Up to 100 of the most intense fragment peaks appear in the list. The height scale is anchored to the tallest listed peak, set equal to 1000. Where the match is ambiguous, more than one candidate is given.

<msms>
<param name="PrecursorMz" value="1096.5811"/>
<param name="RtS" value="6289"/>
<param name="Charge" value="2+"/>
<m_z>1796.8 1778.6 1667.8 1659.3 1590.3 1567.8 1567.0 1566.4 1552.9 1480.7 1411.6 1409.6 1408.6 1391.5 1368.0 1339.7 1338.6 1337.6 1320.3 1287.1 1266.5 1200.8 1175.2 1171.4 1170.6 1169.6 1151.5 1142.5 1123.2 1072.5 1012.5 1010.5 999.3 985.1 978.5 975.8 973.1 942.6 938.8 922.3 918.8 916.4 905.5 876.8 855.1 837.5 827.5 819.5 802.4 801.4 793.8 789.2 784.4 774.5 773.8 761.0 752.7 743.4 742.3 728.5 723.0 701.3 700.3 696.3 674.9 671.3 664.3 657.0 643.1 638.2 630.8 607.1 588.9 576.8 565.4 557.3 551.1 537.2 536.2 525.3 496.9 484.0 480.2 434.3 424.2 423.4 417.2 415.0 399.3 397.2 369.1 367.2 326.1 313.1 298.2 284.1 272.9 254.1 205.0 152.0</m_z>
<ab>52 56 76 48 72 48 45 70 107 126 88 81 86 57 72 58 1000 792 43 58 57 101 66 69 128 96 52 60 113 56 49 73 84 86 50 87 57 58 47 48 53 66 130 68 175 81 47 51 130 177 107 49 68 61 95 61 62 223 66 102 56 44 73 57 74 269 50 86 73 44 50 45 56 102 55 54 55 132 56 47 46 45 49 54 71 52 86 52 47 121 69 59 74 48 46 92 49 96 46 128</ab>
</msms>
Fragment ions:
1337.6,y13
801.4,y7
397.2,b4
1169.6,y11
284.1,b3
1408.6,y14
417.2,y3
837.5,b9-H2O
1409.6,y14 isotope
1667.8,y17
700.3,y6
916.4,y8
696.3,b7-NH3
1072.5,y10
1151.5,y11-H2O
827.5,a9
525.3,b5
399.3,y3-H2O
701.3,y6 isotope
Top candidate: IAVLQTSAAPAPGVDTPADLER
Est. probability: 99%
Modifications: none | Calculated monoisotopic mass: 2191.1485 Da | Precursor mass error: -0.4 ppm | Matched intensity: 24% | Backbone bonds with an ion: 11 of 21 | Protein: 3-deoxy-manno-octulosonate cytidylyltransferase (kdsB, Q0KE19) | Taxon: Cupriavidus necator | Neutral mass: 2191.148 Da | Residues the ladder does not order: I1-V3, T6-A8, P10-A11, G13-V14, P17-D19, L20-R22

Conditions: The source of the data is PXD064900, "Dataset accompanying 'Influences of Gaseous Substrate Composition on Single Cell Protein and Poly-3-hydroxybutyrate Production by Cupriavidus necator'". The analysed material came from Cupriavidus necator H16. Conditions of this sample: strain: H16 (ATCC 17699); material: cell pellet; medium: defined minimal medium DSM 55 modified. The protease used was trypsin. Analysis was carried out on Orbitrap Fusion Lumos. The fragment scans are low resolution (about ±0.5 m/z).